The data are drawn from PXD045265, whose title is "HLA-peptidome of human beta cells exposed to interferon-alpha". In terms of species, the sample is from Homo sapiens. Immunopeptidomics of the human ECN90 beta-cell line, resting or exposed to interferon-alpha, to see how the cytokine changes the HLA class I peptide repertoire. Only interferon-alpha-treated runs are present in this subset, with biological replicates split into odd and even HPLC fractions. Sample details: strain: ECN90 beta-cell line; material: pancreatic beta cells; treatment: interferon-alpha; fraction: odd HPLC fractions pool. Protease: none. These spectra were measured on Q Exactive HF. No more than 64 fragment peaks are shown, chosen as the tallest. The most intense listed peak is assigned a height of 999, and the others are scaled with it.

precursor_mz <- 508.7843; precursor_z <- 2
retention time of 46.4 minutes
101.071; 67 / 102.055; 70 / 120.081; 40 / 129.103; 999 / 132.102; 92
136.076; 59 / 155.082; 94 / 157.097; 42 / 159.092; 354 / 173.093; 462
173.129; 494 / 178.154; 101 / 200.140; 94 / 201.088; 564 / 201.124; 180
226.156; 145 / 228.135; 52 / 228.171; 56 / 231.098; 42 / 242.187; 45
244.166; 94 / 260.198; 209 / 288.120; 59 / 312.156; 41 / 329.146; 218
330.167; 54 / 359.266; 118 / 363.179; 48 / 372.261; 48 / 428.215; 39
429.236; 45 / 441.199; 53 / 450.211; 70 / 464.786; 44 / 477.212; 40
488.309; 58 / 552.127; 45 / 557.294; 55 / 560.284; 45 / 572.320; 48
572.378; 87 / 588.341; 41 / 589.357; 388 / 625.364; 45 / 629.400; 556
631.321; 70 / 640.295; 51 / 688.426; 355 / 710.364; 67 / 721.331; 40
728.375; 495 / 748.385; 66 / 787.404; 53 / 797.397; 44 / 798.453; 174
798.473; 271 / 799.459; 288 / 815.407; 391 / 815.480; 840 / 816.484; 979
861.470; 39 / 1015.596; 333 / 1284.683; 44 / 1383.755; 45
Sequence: AEQVTEVKI
Chance of being right: 99%
Modifications: none; Molecular formula: C44H77N11O16; Calculated monoisotopic mass: 1015.5550 Da; Bond coverage: 7 of 8; From protein: Nesprin-2 (SYNE2, Q8WXH0); Location: 4813-4821
Assigned peaks:
* 132.102 = y1
* 260.198 = y2
* 359.266 = y3
* 488.309 = y4
* 589.357 = y5
* 688.426 = y6
* 816.484 = y7
* 201.088 = b2
* 329.146 = b3
* 428.215 = b4
* 242.187 = y2-18
* 798.473 = y7-18
* 799.459 = y7-17
* 640.295 = b6-18
* 173.093 = a2
* 312.156 = internal VTE-18
* 330.167 = internal VTE
* 429.236 = internal VTEV
* 101.071 = imm Q
* 102.055 = imm E
Probable co-eluting peptide: SLWGSLKPK/2 at m/z 508.30, with b2 201.124, y2 244.166, y3 372.261, y5 572.378, y6 629.400, y7 815.480